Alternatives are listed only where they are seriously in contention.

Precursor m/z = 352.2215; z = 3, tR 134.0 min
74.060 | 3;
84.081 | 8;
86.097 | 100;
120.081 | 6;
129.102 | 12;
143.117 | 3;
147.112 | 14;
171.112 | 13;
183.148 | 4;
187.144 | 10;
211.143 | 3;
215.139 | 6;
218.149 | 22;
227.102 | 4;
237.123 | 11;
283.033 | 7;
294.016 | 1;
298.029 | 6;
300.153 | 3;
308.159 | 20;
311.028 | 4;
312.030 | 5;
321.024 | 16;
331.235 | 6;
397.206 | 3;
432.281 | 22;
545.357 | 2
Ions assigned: y1 +K at 147.112, y1^2+ at 74.060, y2 +A at 218.149, y3 +L at 331.235, y4 +T at 432.281, y5 +I at 545.357, b2 +VA at 171.112, b3 +E at 300.153, b4 +P at 397.206, y1-18 at 129.102, a2 at 143.117, internal PL-28 at 183.148, internal IT-28 at 187.144, internal PL at 211.143, internal IT at 215.139, internal EP at 227.102, imm K-17 at 84.081, imm L/I at 86.097
Proposed peptide: VAEPLITLAK (prob. 0.99)
Theoretical neutral mass: 1053.6434 Da; Intensity explained: 76%; Cleavages seen: 8 of 9; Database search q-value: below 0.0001; Source protein: Large ribosomal subunit protein bL17 (rplQ, Q88QL0); Protein positions: 47-56; Taxon: Pseudomonas putida; Stretches of unproven order: V1-A2

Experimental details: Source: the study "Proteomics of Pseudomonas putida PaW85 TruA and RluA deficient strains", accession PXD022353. Organism of origin: Pseudomonas putida KT2440. Sample conditions: strain: PaW85 (KT2440 isogenic); material: whole cells; genotype: wild type; medium: M9 glucose + casamino acids; time: mid-log phase. Peptides were produced with trypsin as the protease. Instrument = LTQ Orbitrap XL.